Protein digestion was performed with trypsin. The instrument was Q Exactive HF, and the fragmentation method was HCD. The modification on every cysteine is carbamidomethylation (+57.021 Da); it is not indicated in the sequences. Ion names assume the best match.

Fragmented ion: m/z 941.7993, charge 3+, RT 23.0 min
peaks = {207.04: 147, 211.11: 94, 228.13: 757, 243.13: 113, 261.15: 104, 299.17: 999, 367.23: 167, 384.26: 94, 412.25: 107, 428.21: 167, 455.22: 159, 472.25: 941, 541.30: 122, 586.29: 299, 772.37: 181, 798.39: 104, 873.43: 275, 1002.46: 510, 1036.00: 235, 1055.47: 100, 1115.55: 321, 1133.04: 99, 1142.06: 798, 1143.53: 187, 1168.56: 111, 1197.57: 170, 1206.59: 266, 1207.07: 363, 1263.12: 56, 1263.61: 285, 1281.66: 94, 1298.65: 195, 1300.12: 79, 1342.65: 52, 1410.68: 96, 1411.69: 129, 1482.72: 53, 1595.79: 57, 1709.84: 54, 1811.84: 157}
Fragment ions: b2-NH3 211.11; b2 228.13; internal-LE 243.13; y2 261.15; b3 299.17; a4 384.26; b4 412.25; y7-H2O(2+) 428.21; y4-NH3 455.22; y4 472.25; b5 541.30; y5 586.29; y6 772.37; b15(2+) 798.39; y7 873.43; y8 1002.46; y18(2+) 1036.00; y9 1115.55; y20-H2O(2+) 1133.04; y20(2+) 1142.06; y21-H2O(2+) 1197.57; y21(2+) 1206.59; y22(2+) 1263.12; y23(2+) 1298.65; y12 1342.65; b15 1595.79
Best match: LNALEPDNRIESEGGLIETWNPNNK
How sure: very high, 99%
Mods: none
Calculated monoisotopic mass: 2822.3835 Da
Matched intensity: 78%
Cleavages seen: 14 of 24
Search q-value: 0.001
Neutral mass: 2822.376 Da